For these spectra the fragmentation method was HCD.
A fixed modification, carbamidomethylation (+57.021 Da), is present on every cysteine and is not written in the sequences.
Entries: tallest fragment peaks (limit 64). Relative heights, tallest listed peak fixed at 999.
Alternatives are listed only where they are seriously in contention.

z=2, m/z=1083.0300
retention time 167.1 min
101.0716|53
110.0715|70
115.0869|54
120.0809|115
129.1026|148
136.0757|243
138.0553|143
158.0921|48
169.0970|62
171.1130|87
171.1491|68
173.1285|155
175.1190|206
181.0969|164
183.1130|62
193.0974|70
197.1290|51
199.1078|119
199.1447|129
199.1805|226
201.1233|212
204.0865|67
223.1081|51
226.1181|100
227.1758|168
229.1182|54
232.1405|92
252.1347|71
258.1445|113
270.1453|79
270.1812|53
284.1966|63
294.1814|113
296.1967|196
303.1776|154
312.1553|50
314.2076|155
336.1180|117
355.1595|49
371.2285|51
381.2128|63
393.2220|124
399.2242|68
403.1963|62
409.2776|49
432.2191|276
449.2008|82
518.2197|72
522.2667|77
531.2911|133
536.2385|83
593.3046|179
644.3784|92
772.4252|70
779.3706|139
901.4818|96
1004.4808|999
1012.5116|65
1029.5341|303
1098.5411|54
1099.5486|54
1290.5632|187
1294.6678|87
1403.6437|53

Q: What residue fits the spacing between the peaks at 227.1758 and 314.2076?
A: The step is 87.0318; serine (S) has residue mass 87.0320 and matches it.

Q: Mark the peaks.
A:
175.1190	y1
393.2220	y3
522.2667	y4
593.3046	y5
779.3706	y7
1004.4808	y9
1290.5632	y12
1403.6437	y13
227.1758	b2
314.2076	b3
158.0921	y1-NH3
296.1967	b3-H2O
409.2776	b4-H2O
1029.5341	b10-NH3
199.1805	a2
171.1130	int(LG)
173.1285	int(IS-CO)
183.1130	int(IS-H2O)
201.1233	int(IS)
226.1181	int(PQ)
229.1182	int(DI)
258.1445	int(SLG)
336.1180	int(GYD)
371.2285	int(ISLG)
449.2008	int(LGYD)
101.0716	imm(Q)
120.0809	imm(F)
136.0757	imm(Y)

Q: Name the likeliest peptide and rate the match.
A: LISLGYDIGNDPQGEAEFAR
Certainty: almost certain, 99%

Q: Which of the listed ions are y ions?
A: y1, y3, y4, y5, y7, y9, y12 and y13.

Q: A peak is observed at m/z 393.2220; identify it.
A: At m/z 393.2220 the ion is y3, which denotes the last 3 residues (FAR), charge 1+.

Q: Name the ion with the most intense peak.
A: Peak m/z 1004.4808 -> y9: the last 9 residues (PQGEAEFAR), charge 1+.

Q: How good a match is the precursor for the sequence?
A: Referenced to the computed m/z of 1083.0291, the error is +0.8 ppm.